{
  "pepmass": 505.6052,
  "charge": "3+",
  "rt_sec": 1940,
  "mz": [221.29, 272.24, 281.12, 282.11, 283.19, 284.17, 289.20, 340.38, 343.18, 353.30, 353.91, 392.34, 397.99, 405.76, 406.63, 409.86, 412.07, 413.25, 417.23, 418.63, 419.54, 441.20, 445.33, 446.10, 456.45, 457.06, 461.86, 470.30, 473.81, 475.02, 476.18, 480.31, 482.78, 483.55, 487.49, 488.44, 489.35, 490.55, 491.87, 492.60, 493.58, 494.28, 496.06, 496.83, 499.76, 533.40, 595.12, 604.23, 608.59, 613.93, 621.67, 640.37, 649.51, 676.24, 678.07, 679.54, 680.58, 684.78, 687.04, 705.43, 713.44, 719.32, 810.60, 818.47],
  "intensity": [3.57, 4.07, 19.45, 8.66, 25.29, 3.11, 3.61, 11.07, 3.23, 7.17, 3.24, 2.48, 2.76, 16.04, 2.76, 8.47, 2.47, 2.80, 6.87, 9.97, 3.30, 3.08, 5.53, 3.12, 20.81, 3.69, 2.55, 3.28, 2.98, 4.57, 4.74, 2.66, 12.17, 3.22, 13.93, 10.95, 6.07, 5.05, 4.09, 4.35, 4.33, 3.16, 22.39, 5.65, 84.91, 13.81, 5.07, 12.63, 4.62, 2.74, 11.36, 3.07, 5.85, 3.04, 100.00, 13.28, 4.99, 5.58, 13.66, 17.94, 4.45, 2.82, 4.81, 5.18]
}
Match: AAIRPVAMTADEAAK
Estimated probability: 0.99
PTMs: none | Chemical formula: C64H111N19O21S | Theoretical neutral mass: 1513.7923 Da | Mass error: +1.0 ppm | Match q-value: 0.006 | Protein match: Pyruvate:ferredoxin oxidoreductase (SAMN02745229_01393, A0A1M5XY24) | Location: 709-723 | Protein's organism: Butyrivibrio fibrisolvens | Cleavage: one end was not made by the enzyme | Order not fixed by the main ion series: I3-V6, D11-E12, A13-K15
Assigned peaks: 289.20 (y3), 340.38 (b7(2+)), 353.30 (y7(2+)), 405.76 (b8(2+)), 418.63 (y8(2+) or y4), 456.45 (b9(2+)), 499.76 (precursor-18(3+)), 533.40 (y5), 604.23 (y6), 608.59 (b6), 678.07 (y13-18(2+)), 679.54 (b7), 680.58 (b7 13C), 687.04 (y13(2+)), 705.43 (y7), 810.60 (b8)

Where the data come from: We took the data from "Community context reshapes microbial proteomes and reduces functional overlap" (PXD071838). Seven gut bacterial species were grown in YCFA medium with wheat straw fiber or fructose as single cultures, pairwise cultures and four-member consortia to test how community partners reshape each species' proteome. Cell pellets and culture supernatants were profiled by GeLC-MS/MS or fractionated shotgun proteomics. Proteins were proteolysed with trypsin. Acquired with CID fragmentation. MS2 resolution: low (0.5 m/z tolerance).